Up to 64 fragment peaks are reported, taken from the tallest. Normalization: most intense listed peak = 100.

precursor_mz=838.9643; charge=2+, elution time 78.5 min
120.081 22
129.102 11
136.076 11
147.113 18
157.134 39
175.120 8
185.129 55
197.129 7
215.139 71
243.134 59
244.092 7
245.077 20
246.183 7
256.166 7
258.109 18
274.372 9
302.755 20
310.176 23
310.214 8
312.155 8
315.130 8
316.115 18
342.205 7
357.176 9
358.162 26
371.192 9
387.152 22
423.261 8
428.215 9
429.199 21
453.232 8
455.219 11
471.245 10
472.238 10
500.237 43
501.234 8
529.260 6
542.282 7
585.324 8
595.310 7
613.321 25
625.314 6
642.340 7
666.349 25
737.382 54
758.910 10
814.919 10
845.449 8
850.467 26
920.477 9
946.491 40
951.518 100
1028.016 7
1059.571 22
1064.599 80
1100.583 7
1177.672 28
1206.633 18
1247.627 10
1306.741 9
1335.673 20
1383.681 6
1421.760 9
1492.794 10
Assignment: IAADELITLANELYK
Assignment confidence: fairly confident
Alternative assignments: none close
Modified residues: none
Formula: C76H125N17O25
Error: +6.4 ppm
Intensity explained: 69%
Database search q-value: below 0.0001
Source protein: Methylthioribose-1-phosphate isomerase (CG11334, Q9V9X4)
Residues: 97-111
Species: Drosophila melanogaster
Order not fixed by the main ion series: I1-A2, N11-E12
Ions assigned:
y1	147.113
y2	310.176
y3	423.261
y5	666.349
y6	737.382
y7	850.467
y8	951.518
y9	1064.599
y10	1177.672
y11	1306.741
y12	1421.760
y13	1492.794
b2	185.129
b3	256.166
b4	371.192
b5	500.237
b6	613.321
y1-H2O	129.102
b6-H2O	595.310
a2	157.134
a5	472.238
a6	585.324
internal IT-H2O	197.129
internal IT	215.139
internal NE	244.092
internal DE	245.077
internal AAD	258.109
internal ANE	315.130
internal ADE	316.115
internal NEL	357.176
internal DEL	358.162
internal AADE	387.152
internal LANE	428.215
internal ADEL	429.199
imm Y	136.076
Likely co-fragmented peptide: ELVEFLTEEIVAER/2 at m/z 838.94, with y1 175.120, b2 243.134, b3 342.205, b4 471.245, y8 946.491, y9 1059.571, y10 1206.633

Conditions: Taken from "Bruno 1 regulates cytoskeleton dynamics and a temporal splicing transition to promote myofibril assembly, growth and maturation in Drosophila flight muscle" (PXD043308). Sample species: Drosophila melanogaster. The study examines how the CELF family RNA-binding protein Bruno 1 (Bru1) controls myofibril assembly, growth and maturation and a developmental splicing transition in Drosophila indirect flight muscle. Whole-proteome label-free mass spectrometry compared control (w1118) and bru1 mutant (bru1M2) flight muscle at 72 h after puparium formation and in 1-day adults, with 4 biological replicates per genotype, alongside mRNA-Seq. Sample details: material: flight muscle. Proteins were proteolysed with trypsin. The spectra come from Q Exactive HF, and fragmentation was by HCD.